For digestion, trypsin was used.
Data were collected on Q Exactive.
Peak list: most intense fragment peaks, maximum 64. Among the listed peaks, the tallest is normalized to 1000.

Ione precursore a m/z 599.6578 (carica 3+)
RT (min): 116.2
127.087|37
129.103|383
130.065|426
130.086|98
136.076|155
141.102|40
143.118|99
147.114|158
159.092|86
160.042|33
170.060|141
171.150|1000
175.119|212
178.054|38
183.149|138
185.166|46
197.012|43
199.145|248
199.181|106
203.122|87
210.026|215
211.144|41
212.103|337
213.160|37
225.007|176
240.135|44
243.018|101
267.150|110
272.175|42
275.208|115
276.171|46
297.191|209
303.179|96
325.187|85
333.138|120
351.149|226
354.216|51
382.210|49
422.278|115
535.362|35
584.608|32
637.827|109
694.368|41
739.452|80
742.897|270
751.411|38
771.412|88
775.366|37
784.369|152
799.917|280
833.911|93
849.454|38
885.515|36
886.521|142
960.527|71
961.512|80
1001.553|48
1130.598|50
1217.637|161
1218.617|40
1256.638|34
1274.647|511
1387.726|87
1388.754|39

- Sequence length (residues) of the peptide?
  17 residues.

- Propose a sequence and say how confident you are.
  VVGGPLGSEDFGFIFKK, probability 99%

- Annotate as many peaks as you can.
  147.11 [y(1) +K], 275.21 [y(2) +K], 422.28 [y(3) +F], 535.36 [y(4) +I], 739.45 [y(6) +GF], 886.52 [y(7) +F], 1001.55 [y(8) +D], 1130.60 [y(9) +E], 1217.64 [y(10) +S], 1274.65 [y(11) +G], 637.83 [y(11)++], 1387.73 [y(12) +L], 694.37 [y(12)++], 742.90 [y(13)++ +P], 771.41 [y(14)++ +G], 799.92 [y(15)++ +G], 849.45 [y(16)++ +V], 199.15 [b(2) +VV], 129.10 [y(1)-H2O], 130.09 [y(1)-NH3], 1256.64 [y(11)-H2O], 171.15 [a(2)], 183.15 [int PL-CO], 211.14 [int PL], 212.10 [int GGP], 276.17 [int FK], 325.19 [int GGPL]